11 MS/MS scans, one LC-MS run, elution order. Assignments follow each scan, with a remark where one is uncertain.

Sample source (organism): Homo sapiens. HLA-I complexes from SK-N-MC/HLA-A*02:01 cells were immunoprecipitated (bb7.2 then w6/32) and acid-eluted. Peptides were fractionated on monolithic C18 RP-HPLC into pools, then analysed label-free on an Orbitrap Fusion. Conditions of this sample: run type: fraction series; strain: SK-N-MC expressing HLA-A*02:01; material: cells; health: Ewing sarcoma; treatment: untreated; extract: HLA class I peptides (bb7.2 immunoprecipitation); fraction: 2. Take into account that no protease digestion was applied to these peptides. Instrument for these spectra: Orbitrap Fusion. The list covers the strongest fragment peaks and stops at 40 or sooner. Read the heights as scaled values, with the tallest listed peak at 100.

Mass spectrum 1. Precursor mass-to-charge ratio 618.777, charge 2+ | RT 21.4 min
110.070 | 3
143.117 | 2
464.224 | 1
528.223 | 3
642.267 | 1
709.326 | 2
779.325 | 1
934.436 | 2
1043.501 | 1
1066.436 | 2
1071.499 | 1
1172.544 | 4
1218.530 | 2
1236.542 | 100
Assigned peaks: 528.223 [y5], 642.267 [y6 +N], 779.325 [y7 +H], 1066.436 [y10 +SEA], 709.326 [b7], 934.436 [b10 +PAG], 1071.499 [b11 +H], 464.224 [y5-CH4SO], 143.117 [a2], 1043.501 [a11], 1236.542 [p], 110.070 [imm. H]
First choice: GLSEAHNPAGHM(ox)
How sure: 90%

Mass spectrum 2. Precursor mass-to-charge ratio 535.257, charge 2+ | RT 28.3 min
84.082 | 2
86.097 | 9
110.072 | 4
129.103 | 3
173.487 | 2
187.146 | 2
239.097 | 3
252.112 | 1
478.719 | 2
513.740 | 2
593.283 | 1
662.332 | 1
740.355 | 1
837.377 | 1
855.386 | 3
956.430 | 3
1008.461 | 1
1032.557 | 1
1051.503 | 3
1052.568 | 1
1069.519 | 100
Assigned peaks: 593.283 [y5], 740.355 [y6 +F], 855.386 [y7 +D], 956.430 [y8 +T], 478.719 [y8²⁺], 837.377 [y7-H2O], 187.146 [a2], 1069.519 [p], 86.097 [imm. L/I], 110.072 [imm. H]
First choice: ITDFHNHSV
How sure: 99%

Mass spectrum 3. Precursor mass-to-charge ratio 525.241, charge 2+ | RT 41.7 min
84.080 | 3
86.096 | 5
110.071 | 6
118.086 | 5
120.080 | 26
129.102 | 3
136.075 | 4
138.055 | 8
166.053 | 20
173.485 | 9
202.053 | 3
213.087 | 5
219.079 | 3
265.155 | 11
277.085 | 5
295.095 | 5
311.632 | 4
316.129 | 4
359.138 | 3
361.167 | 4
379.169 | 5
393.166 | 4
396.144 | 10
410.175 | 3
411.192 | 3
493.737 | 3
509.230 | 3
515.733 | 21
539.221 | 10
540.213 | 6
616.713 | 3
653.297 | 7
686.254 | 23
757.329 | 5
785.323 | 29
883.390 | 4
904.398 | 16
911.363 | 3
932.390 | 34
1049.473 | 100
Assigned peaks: 118.086 [y1 +V], 265.155 [y2 +F], 410.175 [b4], 539.221 [b5 +E], 686.254 [b6 +M(ox)], 785.323 [b7 +V], 393.166 [b7²⁺], 932.390 [b8 +F], 757.329 [a7], 904.398 [a8], 1049.473 [p], 110.071 [imm. H], 120.080 [imm. F]
First choice: SQHGEM(ox)VFV
How sure: 99%

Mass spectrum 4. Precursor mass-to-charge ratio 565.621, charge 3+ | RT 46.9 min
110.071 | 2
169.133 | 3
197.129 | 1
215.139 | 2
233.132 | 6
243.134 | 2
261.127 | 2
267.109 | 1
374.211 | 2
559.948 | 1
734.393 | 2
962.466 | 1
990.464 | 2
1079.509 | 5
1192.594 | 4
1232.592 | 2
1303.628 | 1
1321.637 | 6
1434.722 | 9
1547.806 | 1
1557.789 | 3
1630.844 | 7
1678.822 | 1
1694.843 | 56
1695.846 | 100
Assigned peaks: 734.393 [y6], 1079.509 [y9 +SEE], 1192.594 [y10 +L], 1321.637 [y11 +E], 1434.722 [y12 +L], 1547.806 [y13 +L], 261.127 [b2 +M(ox)L], 374.211 [b3 +L], 1303.628 [y11-H2O], 197.129 [b2-CH4SO], 233.132 [a2], 559.948 [p-NH3³⁺], 1694.843 [p], 110.071 [imm. H], 1695.846 [p iso1]
First choice: M(ox)LLELSEEHKEHLA
How sure: 90%

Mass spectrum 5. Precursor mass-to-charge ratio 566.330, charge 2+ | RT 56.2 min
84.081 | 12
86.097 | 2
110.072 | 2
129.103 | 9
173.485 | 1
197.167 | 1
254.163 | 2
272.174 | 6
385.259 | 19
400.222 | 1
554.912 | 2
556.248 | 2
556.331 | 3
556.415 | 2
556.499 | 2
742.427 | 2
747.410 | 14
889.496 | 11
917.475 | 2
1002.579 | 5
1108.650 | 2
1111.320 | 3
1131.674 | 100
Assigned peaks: 385.259 [y3 +PRI], 747.410 [b6], 84.081 [imm. K-NH3], 86.097 [imm. L/I]
First choice: KLNYLDPRI
How sure: 40%

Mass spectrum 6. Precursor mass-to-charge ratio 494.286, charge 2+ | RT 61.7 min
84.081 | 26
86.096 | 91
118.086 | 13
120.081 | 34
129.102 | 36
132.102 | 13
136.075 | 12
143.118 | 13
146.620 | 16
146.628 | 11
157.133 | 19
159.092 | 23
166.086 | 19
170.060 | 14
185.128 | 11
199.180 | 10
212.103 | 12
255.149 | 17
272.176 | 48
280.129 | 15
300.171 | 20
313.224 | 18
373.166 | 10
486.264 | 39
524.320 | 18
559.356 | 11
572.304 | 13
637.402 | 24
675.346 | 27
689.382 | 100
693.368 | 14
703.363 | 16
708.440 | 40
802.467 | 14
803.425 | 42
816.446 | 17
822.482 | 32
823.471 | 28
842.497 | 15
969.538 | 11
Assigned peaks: 166.086 [y1 +F], 280.129 [y2 +N], 675.346 [y6], 313.224 [b3 +KIA], 524.320 [b5 +PN], 637.402 [b6 +L], 708.440 [b7 +A], 822.482 [b8 +N], 84.081 [imm. K-NH3], 86.096 [imm. L/I], 120.081 [imm. F]
First choice: KIAPNLANF
How sure: 99%

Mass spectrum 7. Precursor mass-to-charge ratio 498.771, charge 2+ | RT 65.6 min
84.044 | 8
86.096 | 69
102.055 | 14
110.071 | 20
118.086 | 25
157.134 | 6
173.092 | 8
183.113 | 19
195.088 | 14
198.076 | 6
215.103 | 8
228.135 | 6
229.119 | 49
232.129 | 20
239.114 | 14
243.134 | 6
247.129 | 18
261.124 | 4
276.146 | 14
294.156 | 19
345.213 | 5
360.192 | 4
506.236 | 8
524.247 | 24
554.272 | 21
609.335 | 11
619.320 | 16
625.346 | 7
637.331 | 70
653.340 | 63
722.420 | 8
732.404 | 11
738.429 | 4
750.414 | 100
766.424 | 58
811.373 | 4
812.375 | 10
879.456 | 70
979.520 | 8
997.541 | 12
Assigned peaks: 118.086 [y1 +V], 247.129 [y2 +E], 239.114 [b2 +HT], 524.247 [b5 +VGE], 637.331 [b6 +L], 750.414 [b7 +I], 879.456 [b8 +E], 229.119 [y2-H2O], 506.236 [b5-H2O], 619.320 [b6-H2O], 732.404 [b7-H2O], 609.335 [a6], 722.420 [a7], 243.134 [int(EL)], 84.044 [imm. E-H2O], 86.096 [imm. L/I], 102.055 [imm. E], 110.071 [imm. H]
First choice: HTVGELIEV
How sure: 85%
Also possible: EIHSGLLEV, 15%
More than one peptide fits the precursor and some of the fragments.
Probable co-eluting peptide: HGVPYVINV (2+, m/z 499.28): 195.088 [b2], 232.129 [y2], 294.156 [b3], 345.213 [y3], 554.272 [b5], 653.340 [b6], 766.424 [b7]

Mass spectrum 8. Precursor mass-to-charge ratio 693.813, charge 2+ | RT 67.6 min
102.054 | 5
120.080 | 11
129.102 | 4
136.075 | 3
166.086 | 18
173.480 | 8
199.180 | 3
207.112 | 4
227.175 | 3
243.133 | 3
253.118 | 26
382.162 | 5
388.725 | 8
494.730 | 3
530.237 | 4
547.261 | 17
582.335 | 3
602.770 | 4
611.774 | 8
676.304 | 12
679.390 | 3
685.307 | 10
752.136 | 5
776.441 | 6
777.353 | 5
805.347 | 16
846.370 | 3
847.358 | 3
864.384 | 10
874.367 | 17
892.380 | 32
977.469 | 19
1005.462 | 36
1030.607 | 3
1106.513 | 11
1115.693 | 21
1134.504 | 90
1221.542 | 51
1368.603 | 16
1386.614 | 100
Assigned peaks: 166.086 [y1 +F], 253.118 [y2 +S], 382.162 [y3 +E], 547.261 [b4], 676.304 [b5 +E], 805.347 [b6 +E], 892.380 [b7 +S], 1005.462 [b8 +L], 1134.504 [b9 +E], 1221.542 [b10 +S], 530.237 [b4-NH3], 874.367 [b7-H2O], 777.353 [a6], 864.384 [a7], 977.469 [a8], 1106.513 [a9], 1386.614 [p], 243.133 [int(LE)], 102.054 [imm. E], 120.080 [imm. F]
First choice: RQFDEESLESF
How sure: 99%

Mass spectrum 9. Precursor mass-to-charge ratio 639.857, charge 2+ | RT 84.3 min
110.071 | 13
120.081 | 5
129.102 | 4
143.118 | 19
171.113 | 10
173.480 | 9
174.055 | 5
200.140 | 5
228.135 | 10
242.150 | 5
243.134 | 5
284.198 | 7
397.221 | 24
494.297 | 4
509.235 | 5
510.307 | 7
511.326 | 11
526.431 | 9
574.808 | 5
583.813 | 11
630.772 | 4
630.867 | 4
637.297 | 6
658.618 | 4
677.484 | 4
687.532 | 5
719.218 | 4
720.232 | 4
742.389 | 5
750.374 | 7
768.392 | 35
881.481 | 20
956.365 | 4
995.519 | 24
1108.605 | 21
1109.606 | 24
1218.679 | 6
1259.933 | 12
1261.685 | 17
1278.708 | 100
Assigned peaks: 397.221 [y3 +HQL], 510.307 [y4 +I], 768.392 [y6 +EE], 881.481 [y7 +I], 995.519 [y8 +N], 1108.605 [y9 +L], 171.113 [b2 +GL], 284.198 [b3 +L], 511.326 [b5 +NI], 242.150 [y2-H2O], 243.134 [y2-NH3], 750.374 [y6-H2O], 494.297 [b5-NH3], 143.118 [a2], 1278.708 [p], 200.140 [int(LN-CO)], 228.135 [int(LN)], 509.235 [int(EEIH)], 110.071 [imm. H], 1109.606 [y9 iso1]
First choice: GLLNIEEIHQL
How sure: 99%

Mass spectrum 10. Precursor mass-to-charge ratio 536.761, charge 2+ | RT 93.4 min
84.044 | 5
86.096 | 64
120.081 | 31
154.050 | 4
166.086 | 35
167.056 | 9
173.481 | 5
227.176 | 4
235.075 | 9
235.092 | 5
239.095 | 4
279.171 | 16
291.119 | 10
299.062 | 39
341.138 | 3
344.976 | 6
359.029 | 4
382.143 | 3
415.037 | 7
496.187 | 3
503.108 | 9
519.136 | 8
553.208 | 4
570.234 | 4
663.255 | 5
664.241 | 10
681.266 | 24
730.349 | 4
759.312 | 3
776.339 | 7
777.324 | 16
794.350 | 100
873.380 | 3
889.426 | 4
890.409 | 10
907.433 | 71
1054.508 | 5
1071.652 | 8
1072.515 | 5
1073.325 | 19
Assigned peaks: 166.086 [y1 +F], 279.171 [y2 +L], 235.075 [b2 +SM(ox)], 382.143 [b3 +F], 496.187 [b4 +N], 553.208 [b5 +G], 681.266 [b6 +Q], 794.350 [b7 +L], 907.433 [b8 +L], 663.255 [b6-H2O], 664.241 [b6-NH3], 730.349 [b7-CH4SO], 776.339 [b7-H2O], 777.324 [b7-NH3], 889.426 [b8-H2O], 890.409 [b8-NH3], 1072.515 [p], 227.176 [int(LL)], 84.044 [imm. Q-NH3], 86.096 [imm. L/I], 120.081 [imm. F]
First choice: SM(ox)FNGQLLF
How sure: 99%

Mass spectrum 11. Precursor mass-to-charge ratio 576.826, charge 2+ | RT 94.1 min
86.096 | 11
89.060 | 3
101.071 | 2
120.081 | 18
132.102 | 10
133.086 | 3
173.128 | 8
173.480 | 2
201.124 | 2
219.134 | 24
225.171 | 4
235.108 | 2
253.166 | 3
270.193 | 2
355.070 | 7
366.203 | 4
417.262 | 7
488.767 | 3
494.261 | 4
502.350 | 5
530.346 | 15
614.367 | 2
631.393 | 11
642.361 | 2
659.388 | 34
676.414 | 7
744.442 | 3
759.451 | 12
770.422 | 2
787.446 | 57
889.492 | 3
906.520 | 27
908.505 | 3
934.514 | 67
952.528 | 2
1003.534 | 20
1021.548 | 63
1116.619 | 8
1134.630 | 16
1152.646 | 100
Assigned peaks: 132.102 [y1 +I], 219.134 [y2 +S], 366.203 [y3 +F], 494.261 [y4 +Q], 270.193 [b2 +RL], 417.262 [b3 +F], 530.346 [b4 +L], 659.388 [b5 +E], 787.446 [b6 +Q], 934.514 [b7 +F], 1021.548 [b8 +S], 201.124 [y2-H2O], 253.166 [b2-NH3], 642.361 [b5-NH3], 770.422 [b6-NH3], 1003.534 [b8-H2O], 502.350 [a4], 631.393 [a5], 759.451 [a6], 906.520 [a7], 1152.646 [p], 235.108 [int(FS)], 86.096 [imm. L/I], 101.071 [imm. Q], 120.081 [imm. F]
First choice: RLFLEQFSI
How sure: 99%